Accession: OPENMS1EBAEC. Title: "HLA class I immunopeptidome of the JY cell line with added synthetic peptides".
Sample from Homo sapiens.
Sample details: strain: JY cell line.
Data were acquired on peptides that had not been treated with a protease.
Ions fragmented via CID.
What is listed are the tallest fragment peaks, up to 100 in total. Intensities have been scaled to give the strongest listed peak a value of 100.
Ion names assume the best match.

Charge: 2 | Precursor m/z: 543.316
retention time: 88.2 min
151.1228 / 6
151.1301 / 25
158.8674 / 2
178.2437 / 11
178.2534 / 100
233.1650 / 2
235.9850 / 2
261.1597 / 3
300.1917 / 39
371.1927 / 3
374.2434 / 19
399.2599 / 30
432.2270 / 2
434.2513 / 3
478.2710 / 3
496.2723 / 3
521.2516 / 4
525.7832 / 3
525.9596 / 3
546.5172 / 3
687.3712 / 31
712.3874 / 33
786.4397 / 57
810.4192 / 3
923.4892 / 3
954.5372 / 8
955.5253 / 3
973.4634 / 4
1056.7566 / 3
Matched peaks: y3+ 300.1917, y4+ 399.2599, y7+ 712.3874, b2+ 261.1597, b3+ 374.2434, b6+ 687.3712, b7+ 786.4397, b9+ 954.5372, a2+ 233.1650
Best match: FLLPSEVPAL
Conf.: 99%
Theoretical neutral mass: 1084.6168 Da | Share of listed intensity explained: 54% | Protein: Rotatin (RTTN, Q86VV8) | Location: 113-122 | Observed mass: 1084.617 Da | Order not fixed by the main ion series: F1-L2, P4-E6, P8-A9